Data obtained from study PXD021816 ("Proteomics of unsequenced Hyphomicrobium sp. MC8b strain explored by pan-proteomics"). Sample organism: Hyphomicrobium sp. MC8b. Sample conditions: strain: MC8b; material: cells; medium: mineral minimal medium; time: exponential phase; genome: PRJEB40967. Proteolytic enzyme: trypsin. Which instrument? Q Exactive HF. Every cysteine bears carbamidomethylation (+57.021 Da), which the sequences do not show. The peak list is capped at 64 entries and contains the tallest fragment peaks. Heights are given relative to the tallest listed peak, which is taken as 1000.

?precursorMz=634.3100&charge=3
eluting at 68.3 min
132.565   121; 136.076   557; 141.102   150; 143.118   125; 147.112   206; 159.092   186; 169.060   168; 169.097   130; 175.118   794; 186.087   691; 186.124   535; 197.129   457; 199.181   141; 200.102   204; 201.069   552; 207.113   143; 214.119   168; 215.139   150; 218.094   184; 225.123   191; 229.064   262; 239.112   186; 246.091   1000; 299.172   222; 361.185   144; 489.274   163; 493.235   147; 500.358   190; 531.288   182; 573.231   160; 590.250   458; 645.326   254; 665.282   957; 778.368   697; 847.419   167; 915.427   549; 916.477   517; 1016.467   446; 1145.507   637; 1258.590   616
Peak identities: 175.118: y1 +R | 665.282: y5 | 778.368: y6 +L | 915.427: y7 +H | 1016.467: y8 +T | 1145.507: y9 +E | 1258.590: y10 +L | 246.091: b2 +MN | 590.250: y4-H2O | 229.064: b2-NH3 | 218.094: a2 | 186.087: int. GQ | 186.124: int. NV-CO | 214.119: int. NV | 239.112: int. TH | 299.172: int. GQI | 159.092: imm. W
Suggested sequence: MNVGQILETHLGW[Oxidation]ACR
Match confidence: likely, 70%
Neutral mass: 1899.908 Da